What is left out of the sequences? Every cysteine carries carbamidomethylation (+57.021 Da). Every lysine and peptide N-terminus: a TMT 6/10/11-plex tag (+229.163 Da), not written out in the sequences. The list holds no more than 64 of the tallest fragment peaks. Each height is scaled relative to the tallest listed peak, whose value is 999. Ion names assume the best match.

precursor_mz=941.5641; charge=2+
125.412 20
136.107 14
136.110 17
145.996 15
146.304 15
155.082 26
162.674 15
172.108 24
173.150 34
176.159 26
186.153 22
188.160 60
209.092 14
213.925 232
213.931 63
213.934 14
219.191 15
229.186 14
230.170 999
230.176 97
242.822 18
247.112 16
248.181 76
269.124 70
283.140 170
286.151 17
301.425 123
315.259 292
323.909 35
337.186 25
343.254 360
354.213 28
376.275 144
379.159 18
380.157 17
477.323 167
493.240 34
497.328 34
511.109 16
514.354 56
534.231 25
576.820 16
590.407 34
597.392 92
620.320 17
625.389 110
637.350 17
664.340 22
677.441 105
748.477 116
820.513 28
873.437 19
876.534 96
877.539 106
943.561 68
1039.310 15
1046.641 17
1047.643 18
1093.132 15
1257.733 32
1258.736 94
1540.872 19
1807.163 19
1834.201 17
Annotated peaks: {"y1 +K": 376.275, "y2 +T": 477.323, "y3 +I": 590.407, "y4 +S": 677.441, "y5 +A": 748.477, "y7 +GA": 876.534, "y9 +GL": 1046.641, "y11 +PN": 1257.733, "b1 +L": 343.254, "b3 +PG": 497.328, "b4 +Q": 625.389, "a1": 315.259, "a4": 597.392, "int. PNG": 269.124, "int. PGQ": 283.140, "intact tag": 230.170, "y7 M+1": 877.539, "y9 M+1": 1047.643}
Putative IDs:
- LPGQPNGLGAASITK, probability 99%
PTMs: only the fixed ones | Formula: C78[13C]8H146N20[15N]2O24 | Calculated mass: 1881.1089 Da | Matched intensity: 65% | Bonds covered: 10 of 14 | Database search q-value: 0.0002 | Source protein: F-box/LRR-repeat protein 16 (Fbxl16, A2RT62) | Measured neutral mass: 1881.114 Da | Order not shown by the fragments: P2-G3, P5-N6, G7-L8, G9-A10

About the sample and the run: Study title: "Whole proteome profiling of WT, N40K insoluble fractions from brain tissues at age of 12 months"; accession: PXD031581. Sample species: Mus musculus. Recorded for this sample: run type: fraction series; material: hippocampus; time: 12 months of age; extract: RIPA-insoluble fraction (8 M urea, 2% SDS); tmt mix: wild type and N40K transgenic; fraction: 25. The protein sample was treated with trypsin for digestion. Instrument and fragmentation method: Q Exactive HF, HCD.